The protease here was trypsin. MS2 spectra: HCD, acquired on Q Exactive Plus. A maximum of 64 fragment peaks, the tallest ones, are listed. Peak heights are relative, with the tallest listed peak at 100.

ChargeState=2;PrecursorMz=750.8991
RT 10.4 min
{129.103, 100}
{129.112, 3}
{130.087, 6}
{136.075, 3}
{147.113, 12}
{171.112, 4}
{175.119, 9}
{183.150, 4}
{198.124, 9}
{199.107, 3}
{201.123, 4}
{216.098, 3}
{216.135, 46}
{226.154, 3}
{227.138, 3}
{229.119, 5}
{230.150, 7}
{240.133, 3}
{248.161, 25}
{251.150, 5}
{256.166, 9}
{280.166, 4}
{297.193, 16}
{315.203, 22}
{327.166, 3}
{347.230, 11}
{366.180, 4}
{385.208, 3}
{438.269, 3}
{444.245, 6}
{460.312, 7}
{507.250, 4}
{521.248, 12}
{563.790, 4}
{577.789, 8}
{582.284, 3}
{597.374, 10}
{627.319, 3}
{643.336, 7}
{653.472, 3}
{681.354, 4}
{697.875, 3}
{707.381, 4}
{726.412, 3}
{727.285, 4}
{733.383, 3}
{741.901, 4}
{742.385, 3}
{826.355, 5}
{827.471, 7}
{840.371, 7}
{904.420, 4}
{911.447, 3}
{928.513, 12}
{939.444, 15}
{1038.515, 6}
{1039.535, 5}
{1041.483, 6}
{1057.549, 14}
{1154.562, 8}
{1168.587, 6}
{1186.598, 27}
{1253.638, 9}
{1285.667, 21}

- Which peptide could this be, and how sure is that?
  SKVEETTEHLVTK (confidence 99%)

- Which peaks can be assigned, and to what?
  147.113 [y1], 248.161 [y2], 347.230 [y3], 460.312 [y4], 597.374 [y5], 726.412 [y6], 827.471 [y7], 928.513 [y8], 1057.549 [y9], 1186.598 [y10], 1285.667 [y11], 643.336 [y11^2+], 707.381 [y12^2+], 216.135 [b2], 315.203 [b3], 444.245 [b4], 904.420 [b8], 1041.483 [b9], 521.248 [b9^2+], 1154.562 [b10], 577.789 [b10^2+], 1253.638 [b11], 627.319 [b11^2+], 129.103 [y1-H2O], 130.087 [y1-NH3], 230.150 [y2-H2O], 1039.535 [y9-H2O], 1168.587 [y10-H2O], 198.124 [b2-H2O], 199.107 [b2-NH3], 297.193 [b3-H2O], 741.901 [precursor-H2O^2+], 742.385 [precursor-NH3^2+], 201.123 [int(VT)], 229.119 [int(VE)], 251.150 [int(HL)]

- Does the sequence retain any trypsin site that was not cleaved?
  The sequence shows 1: after K2.

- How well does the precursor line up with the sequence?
  That is an error of +0.3 ppm, since the calculated m/z is 750.8988.

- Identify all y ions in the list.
  y1, y2, y3, y4, y5, y6, y7, y8, y9, y10, y11 and y12.